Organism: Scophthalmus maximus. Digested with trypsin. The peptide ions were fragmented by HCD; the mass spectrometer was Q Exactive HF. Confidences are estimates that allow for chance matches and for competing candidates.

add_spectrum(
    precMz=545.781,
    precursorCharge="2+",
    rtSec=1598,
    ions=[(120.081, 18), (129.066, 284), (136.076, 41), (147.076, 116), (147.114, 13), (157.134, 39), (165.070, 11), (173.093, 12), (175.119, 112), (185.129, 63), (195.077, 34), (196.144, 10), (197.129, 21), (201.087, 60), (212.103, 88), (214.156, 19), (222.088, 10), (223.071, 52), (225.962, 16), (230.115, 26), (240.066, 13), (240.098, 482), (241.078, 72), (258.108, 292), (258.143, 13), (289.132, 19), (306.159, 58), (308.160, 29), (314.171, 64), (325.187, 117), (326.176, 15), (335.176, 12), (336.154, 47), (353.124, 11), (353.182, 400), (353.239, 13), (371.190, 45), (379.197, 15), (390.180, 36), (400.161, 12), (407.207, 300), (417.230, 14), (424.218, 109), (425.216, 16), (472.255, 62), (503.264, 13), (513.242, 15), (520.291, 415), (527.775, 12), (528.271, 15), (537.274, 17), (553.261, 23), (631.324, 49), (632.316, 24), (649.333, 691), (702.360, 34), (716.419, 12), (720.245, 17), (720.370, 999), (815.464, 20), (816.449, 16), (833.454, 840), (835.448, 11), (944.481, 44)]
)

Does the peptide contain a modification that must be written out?
Negative.

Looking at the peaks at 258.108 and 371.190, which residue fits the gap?
Gap 113.082: leucine or isoleucine (L/I), residue mass 113.084.

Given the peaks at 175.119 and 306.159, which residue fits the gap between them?
The spacing comes out at 131.040. That corresponds to methionine (M), residue mass 131.040.

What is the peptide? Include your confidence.
EQLAEITMR
Reliability: firm
Other contenders: -

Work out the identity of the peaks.
720.370 → y6
833.454 → y7
649.333 → y5
240.098 → b2-H2O
520.291 → y4
353.182 → b3-H2O
407.207 → y3
258.108 → b2
175.119 → y1
424.218 → b4-H2O
314.171 → internal LAE
185.129 → internal LA
472.255 → y8-H2O++
201.087 → internal AE
306.159 → y2
631.324 → y5-H2O
371.190 → b3
944.481 → y8-NH3
157.134 → internal LA-CO
390.180 → y3-NH3
702.360 → y6-H2O
230.115 → a2
553.261 → b5-H2O
289.132 → y2-NH3
537.274 → parent-NH3++
417.230 → y7++
503.264 → y4-NH3
173.093 → internal AE-CO